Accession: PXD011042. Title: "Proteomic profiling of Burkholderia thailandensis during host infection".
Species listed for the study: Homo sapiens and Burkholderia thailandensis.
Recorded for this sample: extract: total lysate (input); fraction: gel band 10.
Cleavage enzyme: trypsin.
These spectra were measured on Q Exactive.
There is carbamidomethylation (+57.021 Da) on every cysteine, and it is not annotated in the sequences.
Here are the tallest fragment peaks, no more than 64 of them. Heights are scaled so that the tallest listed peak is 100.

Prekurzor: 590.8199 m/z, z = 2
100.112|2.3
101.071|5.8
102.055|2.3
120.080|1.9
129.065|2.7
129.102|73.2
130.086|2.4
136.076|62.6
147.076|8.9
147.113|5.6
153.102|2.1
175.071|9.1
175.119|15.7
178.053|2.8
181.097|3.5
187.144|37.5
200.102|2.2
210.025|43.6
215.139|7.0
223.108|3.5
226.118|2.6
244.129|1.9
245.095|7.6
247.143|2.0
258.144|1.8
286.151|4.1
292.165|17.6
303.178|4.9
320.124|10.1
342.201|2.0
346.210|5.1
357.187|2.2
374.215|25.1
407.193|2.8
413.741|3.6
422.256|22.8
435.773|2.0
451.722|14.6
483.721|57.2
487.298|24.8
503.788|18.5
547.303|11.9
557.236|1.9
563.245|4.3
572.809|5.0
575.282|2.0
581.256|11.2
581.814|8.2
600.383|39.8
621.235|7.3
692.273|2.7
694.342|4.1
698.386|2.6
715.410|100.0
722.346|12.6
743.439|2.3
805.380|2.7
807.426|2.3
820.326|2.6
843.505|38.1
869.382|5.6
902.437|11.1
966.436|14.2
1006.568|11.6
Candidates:
1. SSYKDLLAQR (prob. 99%)
Cleavages seen: 9 of 9
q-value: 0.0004
From protein: H-NS histone family protein (C7S16_3828, A0AAW9D6T7)
Position in protein: 2-11
Taxon: Burkholderia thailandensis
Peak assignments: 101.071 immonium Q, 136.076 immonium Y, 147.076 a2+, 175.071 b2+, 175.119 y1+, 200.102 internal-AQ, 244.129 internal-KD, 286.151 y2-NH3+, 292.165 internal-YK, 303.178 y2+, 320.124 b3-H2O+, 342.201 internal-DLL, 357.187 y3-NH3+, 374.215 y3+, 407.193 internal-YKD, 413.741 y7-NH3++, 422.256 y7++, 487.298 y4+, 503.788 y8++, 547.303 y9++, 563.245 b5-H2O+, 581.256 b5+, 581.814 parent-H2O++, 600.383 y5+, 694.342 b6+, 698.386 y6-NH3+, 715.410 y6+, 807.426 b7+, 843.505 y7+, 1006.568 y8+